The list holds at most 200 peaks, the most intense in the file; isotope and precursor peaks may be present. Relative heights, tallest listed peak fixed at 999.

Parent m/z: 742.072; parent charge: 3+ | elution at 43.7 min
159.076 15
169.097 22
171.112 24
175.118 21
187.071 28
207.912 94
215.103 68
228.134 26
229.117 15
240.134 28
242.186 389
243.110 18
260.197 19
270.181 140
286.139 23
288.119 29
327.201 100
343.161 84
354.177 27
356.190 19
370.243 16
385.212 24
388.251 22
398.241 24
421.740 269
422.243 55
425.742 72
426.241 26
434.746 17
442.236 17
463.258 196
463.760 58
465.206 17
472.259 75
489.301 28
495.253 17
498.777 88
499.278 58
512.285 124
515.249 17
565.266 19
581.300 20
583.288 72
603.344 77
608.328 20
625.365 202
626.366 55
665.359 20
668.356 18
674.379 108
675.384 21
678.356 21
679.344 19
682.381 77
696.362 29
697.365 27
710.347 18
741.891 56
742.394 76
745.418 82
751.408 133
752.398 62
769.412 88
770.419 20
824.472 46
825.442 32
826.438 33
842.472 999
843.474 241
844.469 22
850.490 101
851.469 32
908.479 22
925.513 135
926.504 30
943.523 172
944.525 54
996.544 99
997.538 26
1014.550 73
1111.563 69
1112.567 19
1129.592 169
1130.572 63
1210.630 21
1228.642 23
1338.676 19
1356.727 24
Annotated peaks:
| m/z | ion |
|---|---|
| 842.472 | y8 |
| 242.186 | a2 |
| 421.740 | y8^2 |
| 843.474 | y8 isotope |
| 625.365 | b6 |
| 463.258 | y9-H2O^2 |
| 943.523 | y9 |
| 1129.592 | y11 |
| 270.181 | b2 |
| 925.513 | b10 |
| 751.408 | b8-H2O |
| 512.285 | b5 |
| 674.379 | y6 |
| 850.490 | b9-H2O |
| 327.201 | b3 |
| 996.544 | b11 |
| 769.412 | b8 |
| 498.777 | y10-H2O^2 |
| 343.161 | internal GAVD |
| 745.418 | y7 |
| 603.344 | y5 |
| 682.381 | b7 |
| 472.259 | y9^2 |
| 1014.550 | y10 |
| 1111.563 | y11-H2O |
| 215.103 | internal VD |
| 752.398 | b8-NH3 |
| 463.760 | y9-H2O^2 isotope |
| 499.278 | y10-H2O^2 isotope |
| 422.243 | y8^2 isotope |
| 626.366 | b6 isotope |
| 944.525 | y9 isotope |
| 824.472 | y8-H2O |
| 826.438 | y8-NH3 isotope |
| 825.442 | y8-NH3 |
| 851.469 | b9-NH3 |
| 926.504 | y9-NH3 |
| 288.119 | internal DAT |
| 489.301 | y4 |
| 187.071 | internal DA |
| 240.134 | internal PAA |
| 354.177 | internal PAAN |
| 228.134 | internal NL |
| 1356.727 | y14 |
| 398.241 | b4 |
| 171.112 | b1 |
| 286.139 | internal AVD |
| 1228.642 | y12 |
| 169.097 | internal PA |
| 388.251 | y3 |
| 844.469 | y8 2nd isotope |
| 908.479 | b10-NH3 |
| 675.384 | y6 isotope |
| 1210.630 | b13 |
| 665.359 | b7-NH3 |
| 608.328 | b6-NH3 |
| 770.419 | b8 isotope |
| 1112.567 | y11-H2O isotope |
| 260.197 | y2 |
| 1338.676 | y14-H2O |
| 356.190 | internal GANL |
| 243.110 | internal GAN |
| 495.253 | b5-NH3 |
| 370.243 | y3-H2O |
| 159.076 | internal DA-CO |
Hits:
* [Carbamidomethyl]-LVGANLGSVGAVDATPAANTQIK (highly likely, 85%)
Source protein: Secreted protein (RAM_03835, A0A9R0NRF1)
Location: 139-161
Taxon: Amycolatopsis mediterranei
Observed mass: 2223.194 Da
Stretches of unproven order: I22-K23

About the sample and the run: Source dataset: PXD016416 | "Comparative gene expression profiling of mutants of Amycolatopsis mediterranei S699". Taxon: Amycolatopsis mediterranei S699. Sample conditions: material: cells. Digestion protease: trypsin. The instrument used was Q Exactive.